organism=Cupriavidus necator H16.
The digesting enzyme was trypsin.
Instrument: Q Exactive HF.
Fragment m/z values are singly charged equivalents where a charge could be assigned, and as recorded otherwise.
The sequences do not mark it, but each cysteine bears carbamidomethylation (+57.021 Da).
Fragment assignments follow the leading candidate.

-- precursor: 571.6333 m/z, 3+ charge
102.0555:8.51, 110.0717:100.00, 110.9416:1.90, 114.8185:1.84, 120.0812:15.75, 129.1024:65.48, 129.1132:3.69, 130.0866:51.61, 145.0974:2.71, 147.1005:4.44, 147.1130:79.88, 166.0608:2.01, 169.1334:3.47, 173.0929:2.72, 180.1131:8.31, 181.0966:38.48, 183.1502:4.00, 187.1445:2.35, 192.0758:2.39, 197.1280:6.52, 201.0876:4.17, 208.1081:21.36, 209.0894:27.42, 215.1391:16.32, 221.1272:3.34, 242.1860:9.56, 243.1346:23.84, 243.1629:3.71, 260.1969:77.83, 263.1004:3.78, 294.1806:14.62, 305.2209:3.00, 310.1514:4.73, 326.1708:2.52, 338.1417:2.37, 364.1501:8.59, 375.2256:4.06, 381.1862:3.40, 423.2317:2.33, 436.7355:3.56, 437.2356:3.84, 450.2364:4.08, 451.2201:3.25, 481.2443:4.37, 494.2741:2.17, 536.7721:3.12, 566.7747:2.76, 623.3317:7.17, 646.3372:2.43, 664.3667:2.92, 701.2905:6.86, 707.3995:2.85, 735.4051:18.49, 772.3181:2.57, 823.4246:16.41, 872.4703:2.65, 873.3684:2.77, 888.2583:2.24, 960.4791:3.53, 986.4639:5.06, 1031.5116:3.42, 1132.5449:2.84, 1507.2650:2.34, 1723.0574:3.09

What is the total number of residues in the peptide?
Length: 15 residues.

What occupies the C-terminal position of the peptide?
That is lysine (K).

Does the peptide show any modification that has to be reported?
No reportable modification.

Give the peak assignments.
102.0555 imm(E); 110.0717 imm(H); 120.0812 imm(F); 129.1024 y1-H2O; 130.0866 y1-NH3; 145.0974 int(TA-CO); 147.1130 y1; 173.0929 int(TA); 187.1445 int(LT-CO); 197.1280 int(LT-H2O); 201.0876 int(AE); 208.1081 b2-H2O; 209.0894 b2-NH3; 215.1391 int(LT); 242.1860 y2-H2O; 243.1346 int(LE); 260.1969 y2; 263.1004 int(FD); 310.1514 int(TAH); 364.1501 int(TFD); 375.2256 y3; 381.1862 int(TAHA); 423.2317 int(LTAH); 436.7355 b8-H2O++; 437.2356 b8-NH3++; 450.2364 b4-H2O; 451.2201 b4-NH3; 536.7721 b10-H2O++; 566.7747 y10++; 623.3317 y5; 664.3667 b6-H2O; 735.4051 b7-H2O; 823.4246 y7; 872.4703 b8-H2O; 960.4791 y8; 1031.5116 y9; 1132.5449 y10

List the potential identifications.
* QPLELTAHAETFDIK (99%)

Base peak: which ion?
m/z 110.0717 is identified as imm(H), representing the immonium ion of histidine.

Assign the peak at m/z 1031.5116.
Identity of m/z 1031.5116: y9 - the last 9 residues (AHAETFDIK), charge 1+.